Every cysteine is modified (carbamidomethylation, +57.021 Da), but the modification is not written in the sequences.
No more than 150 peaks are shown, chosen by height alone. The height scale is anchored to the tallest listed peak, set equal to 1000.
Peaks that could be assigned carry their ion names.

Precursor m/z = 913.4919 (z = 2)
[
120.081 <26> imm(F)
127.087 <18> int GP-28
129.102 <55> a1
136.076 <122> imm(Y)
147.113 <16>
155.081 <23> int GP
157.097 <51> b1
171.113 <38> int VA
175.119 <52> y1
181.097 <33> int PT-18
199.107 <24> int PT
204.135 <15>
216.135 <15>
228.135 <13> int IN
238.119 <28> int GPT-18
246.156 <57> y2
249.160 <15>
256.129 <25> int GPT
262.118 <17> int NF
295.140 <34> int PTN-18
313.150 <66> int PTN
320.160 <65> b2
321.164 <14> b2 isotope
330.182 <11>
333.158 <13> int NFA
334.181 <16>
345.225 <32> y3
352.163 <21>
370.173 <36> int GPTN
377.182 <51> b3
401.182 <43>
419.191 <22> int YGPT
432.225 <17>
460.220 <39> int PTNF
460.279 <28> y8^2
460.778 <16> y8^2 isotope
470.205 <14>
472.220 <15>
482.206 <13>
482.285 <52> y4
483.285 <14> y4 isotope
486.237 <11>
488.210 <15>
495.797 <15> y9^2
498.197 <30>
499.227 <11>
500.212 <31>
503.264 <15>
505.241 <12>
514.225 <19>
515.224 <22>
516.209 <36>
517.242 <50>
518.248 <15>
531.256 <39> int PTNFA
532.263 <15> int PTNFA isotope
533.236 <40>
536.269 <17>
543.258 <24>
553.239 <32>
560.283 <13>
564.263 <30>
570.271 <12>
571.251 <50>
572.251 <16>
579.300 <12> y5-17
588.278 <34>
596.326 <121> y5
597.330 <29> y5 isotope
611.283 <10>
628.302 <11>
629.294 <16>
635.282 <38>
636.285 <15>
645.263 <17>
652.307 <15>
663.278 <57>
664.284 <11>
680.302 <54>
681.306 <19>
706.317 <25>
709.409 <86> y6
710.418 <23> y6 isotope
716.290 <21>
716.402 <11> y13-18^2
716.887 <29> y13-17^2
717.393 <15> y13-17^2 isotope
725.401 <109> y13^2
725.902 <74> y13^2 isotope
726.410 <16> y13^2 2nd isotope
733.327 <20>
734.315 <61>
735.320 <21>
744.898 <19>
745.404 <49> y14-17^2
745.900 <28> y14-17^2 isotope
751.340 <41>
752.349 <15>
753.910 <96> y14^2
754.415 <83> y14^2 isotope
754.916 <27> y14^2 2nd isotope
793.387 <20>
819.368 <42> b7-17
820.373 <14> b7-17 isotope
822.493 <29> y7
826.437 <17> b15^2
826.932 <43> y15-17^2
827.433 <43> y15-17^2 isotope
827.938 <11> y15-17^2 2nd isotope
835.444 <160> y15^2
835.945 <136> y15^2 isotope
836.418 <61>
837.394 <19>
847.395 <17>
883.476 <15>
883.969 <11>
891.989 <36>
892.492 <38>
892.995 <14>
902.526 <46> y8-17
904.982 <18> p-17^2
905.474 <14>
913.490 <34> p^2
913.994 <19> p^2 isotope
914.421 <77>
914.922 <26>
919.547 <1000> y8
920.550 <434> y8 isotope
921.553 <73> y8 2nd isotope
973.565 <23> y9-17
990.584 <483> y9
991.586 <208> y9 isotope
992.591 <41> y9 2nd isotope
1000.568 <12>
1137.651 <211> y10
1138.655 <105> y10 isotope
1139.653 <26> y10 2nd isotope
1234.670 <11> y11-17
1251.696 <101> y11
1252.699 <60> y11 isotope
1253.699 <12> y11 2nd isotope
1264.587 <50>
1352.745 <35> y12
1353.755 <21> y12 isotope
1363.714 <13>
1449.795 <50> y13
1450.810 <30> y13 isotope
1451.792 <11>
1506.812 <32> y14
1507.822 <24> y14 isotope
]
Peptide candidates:
- (carb)-LYGPTNFAPIINHVAR, 99%
Formula: C84H128N24O22 | Calculated mass: 1824.9635 Da | Intensity explained: 77% | Protein match: Copine-1 (CPNE1, Q99829) | Protein positions: 385-400 | Precursor neutral mass: 1824.969 Da

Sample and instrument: Organism: Homo sapiens. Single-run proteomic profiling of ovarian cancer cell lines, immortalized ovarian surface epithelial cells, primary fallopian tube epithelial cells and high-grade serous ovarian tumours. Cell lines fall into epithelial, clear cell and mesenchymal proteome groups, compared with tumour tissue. The sample: material: cell line; strain: KURAMOCHI. Protease used: trypsin. Peptide fragmentation: HCD.